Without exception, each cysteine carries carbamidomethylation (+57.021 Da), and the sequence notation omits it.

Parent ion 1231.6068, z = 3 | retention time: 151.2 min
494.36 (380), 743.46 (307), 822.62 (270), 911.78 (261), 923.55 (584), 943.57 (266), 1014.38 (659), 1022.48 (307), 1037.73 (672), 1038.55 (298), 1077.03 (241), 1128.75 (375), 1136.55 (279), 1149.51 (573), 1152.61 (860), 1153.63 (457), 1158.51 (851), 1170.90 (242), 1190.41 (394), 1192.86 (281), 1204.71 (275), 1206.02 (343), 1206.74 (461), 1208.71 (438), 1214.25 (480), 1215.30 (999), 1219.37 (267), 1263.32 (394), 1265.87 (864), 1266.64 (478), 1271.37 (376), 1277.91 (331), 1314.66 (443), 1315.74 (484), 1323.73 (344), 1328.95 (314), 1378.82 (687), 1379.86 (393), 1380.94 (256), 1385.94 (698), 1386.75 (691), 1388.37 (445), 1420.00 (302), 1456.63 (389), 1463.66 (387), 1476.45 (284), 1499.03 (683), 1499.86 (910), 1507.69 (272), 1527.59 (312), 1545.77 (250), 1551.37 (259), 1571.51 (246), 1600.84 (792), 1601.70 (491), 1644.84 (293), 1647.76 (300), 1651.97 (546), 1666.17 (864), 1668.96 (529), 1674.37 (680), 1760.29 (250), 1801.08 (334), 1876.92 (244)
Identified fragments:
| m/z | ion |
|---|---|
| 494.36 | y4 |
| 822.62 | y7 |
| 923.55 | y8 |
| 1037.73 | y9 |
| 1152.61 | y10 |
| 1265.87 | y11 |
| 1378.82 | y12 |
| 1190.41 | y22^2+ |
| 743.46 | b7 |
| 1128.75 | b11 |
| 1314.66 | b12 |
| 1499.03 | b14 |
| 1668.96 | b16 |
| 1022.48 | b19^2+ |
| 1158.51 | b22^2+ |
| 1271.37 | b24^2+ |
| 1328.95 | b25^2+ |
| 1876.92 | y17-NH3 |
| 1385.94 | b26^2+ or b13 |
| 1760.29 | b33^2+ or y33-H2O^2+ |
| 1038.55 | y9 M+1 |
| 1153.63 | y10 M+1 |
| 1379.86 | y12 M+1 |
Best hit: RGITEADASINWALGLMNEGSQIIDNTTNLFGDR
Match probability: 90%
Mass error: +2.3 ppm | Species: Staphylococcus aureus | Observed mass: 3691.799 Da | Residues the ladder does not order: R1-D7, A8-N11, A13-L14, G15-L16, M17-E19, G20-Q22, T28-L30, F31-R34

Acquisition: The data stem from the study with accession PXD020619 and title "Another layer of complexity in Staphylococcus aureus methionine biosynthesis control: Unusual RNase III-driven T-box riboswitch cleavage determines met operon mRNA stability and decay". The material is from Staphylococcus aureus subsp. aureus str. Newman. enzyme=trypsin. Acquired with CID fragmentation. Fragments were measured at unit resolution, so match them within 0.5 m/z.